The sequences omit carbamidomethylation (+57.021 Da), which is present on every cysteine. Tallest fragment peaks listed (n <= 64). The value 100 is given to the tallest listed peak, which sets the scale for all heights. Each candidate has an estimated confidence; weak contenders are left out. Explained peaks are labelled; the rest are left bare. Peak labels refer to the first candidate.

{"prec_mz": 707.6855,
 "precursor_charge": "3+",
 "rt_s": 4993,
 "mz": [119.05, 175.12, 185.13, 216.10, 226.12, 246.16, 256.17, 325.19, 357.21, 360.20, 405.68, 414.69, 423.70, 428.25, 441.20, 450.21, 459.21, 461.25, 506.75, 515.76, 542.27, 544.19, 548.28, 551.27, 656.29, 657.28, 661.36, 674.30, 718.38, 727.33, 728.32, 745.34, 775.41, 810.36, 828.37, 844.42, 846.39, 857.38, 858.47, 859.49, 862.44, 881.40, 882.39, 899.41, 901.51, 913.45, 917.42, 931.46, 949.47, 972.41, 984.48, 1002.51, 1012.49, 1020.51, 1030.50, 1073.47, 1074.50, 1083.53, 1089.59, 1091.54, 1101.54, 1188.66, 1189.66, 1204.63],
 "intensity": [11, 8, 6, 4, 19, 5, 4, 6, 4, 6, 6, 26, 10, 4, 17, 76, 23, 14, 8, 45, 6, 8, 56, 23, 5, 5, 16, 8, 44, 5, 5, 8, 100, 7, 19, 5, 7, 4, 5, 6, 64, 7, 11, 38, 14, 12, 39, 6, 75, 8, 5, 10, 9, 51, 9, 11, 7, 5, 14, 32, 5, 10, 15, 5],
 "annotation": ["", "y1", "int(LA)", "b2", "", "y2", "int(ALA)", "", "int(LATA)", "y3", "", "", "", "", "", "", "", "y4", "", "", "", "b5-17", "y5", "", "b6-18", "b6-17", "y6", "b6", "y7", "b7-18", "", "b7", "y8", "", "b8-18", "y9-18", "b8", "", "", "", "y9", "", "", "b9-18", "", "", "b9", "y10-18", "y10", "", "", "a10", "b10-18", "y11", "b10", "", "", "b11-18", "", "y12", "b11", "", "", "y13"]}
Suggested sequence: QSSEELATALAASSGGISTNAR
How sure: 0.99
Modifications: none | Elemental formula: C85H145N27O36 | Precursor error: +0.1 ppm | From protein: HTH-type transcriptional regulator MmpR5 (mmpR5, I6Y8F7) | Location: 51-72 | Precursor neutral mass: 2120.035 Da

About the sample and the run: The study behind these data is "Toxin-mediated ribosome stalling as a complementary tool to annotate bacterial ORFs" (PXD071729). Sample from Mycobacterium tuberculosis H37Rv. Digestion: trypsin. The instrument used was Orbitrap Eclipse.